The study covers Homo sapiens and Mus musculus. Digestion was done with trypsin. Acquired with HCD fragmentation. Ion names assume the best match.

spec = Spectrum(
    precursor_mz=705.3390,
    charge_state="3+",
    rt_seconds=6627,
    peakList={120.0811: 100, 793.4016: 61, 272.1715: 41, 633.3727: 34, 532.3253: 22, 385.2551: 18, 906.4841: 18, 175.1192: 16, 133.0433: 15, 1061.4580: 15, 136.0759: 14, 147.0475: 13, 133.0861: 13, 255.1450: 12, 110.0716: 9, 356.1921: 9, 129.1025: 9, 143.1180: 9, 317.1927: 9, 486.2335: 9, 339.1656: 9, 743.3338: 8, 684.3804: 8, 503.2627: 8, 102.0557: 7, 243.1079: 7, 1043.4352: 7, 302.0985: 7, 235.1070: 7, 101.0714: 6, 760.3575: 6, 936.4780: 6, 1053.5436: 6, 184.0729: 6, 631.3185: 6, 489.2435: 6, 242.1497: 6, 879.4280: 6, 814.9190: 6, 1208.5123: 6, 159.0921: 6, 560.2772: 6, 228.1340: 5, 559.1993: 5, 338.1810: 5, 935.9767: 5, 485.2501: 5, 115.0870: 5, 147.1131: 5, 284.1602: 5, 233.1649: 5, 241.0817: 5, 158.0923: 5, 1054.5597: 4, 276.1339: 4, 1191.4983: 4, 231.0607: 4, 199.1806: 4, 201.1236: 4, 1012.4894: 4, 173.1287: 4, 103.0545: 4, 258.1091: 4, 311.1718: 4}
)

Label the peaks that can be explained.
y1 (175.1192), y2 (272.1715), y3 (385.2551), y4 (532.3253), y5 (633.3727), y5^2 (317.1927), y6 (793.4016), y7 (906.4841), y8 (1053.5436), b2 (243.1079), b3 (356.1921), b4 (503.2627), b5 (631.3185), b6 (760.3575), b9 (1061.4580), b10 (1208.5123), y1-NH3 (158.0923), y2-NH3 (255.1450), b3-H2O (338.1810), b3-NH3 (339.1656), b4-H2O (485.2501), b4-NH3 (486.2335), b6-NH3 (743.3338), b9-H2O (1043.4352), b10-NH3 (1191.4983), a1 (101.0714), internal NL (228.1340), internal DD (231.0607), internal QE (258.1091), internal FQ (276.1339), internal ADD (302.0985), imm. E (102.0557), imm. F (120.0811), imm. C(cam) (133.0433)

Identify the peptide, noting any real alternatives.
* QNLFQEADDFLC[Carbamidomethyl]TFLPR: 0.99